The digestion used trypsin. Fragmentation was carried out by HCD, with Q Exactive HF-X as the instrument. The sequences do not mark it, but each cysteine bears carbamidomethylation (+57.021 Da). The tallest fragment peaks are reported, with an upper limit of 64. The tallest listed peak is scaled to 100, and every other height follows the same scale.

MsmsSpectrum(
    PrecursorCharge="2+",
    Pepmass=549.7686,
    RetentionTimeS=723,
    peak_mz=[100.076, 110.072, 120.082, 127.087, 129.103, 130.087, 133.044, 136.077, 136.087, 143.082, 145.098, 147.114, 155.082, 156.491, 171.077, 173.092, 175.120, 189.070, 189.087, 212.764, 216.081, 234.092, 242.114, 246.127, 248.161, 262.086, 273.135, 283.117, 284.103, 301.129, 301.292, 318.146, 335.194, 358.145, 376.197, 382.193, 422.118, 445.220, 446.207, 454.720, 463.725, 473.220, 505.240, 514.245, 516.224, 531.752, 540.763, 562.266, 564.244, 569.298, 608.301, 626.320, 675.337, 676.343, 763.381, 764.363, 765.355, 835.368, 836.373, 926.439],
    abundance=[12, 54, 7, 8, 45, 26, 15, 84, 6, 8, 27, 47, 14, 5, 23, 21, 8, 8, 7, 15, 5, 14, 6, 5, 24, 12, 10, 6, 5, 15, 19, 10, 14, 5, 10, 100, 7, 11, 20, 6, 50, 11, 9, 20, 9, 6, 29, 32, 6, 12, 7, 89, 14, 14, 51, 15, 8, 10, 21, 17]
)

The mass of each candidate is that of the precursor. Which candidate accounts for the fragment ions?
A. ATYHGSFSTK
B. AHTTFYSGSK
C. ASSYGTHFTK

A, that is, ATYHGSFSTK.

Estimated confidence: very high
Marked peaks: immonium H = 110.072; immonium F = 120.082; y1-H2O = 129.103; y1-NH3 = 130.087; immonium Y = 136.077; a2 = 145.098; y1 = 147.114; b2-H2O = 155.082; int(ST-H2O) = 171.077; b2 = 173.092; int(ST) = 189.087; y2 = 248.161; int(YH-CO) = 273.135; int(YH) = 301.129; b3-H2O = 318.146; y3 = 335.194; y7²⁺ = 382.193; a4 = 445.220; y8-H2O²⁺ = 454.720; y8²⁺ = 463.725; b4 = 473.220; y9-H2O²⁺ = 505.240; y9²⁺ = 514.245; precursor-H2O²⁺ = 540.763; y5 = 569.298; y6-H2O = 608.301; y6 = 626.320; y7 = 763.381; y8 = 926.439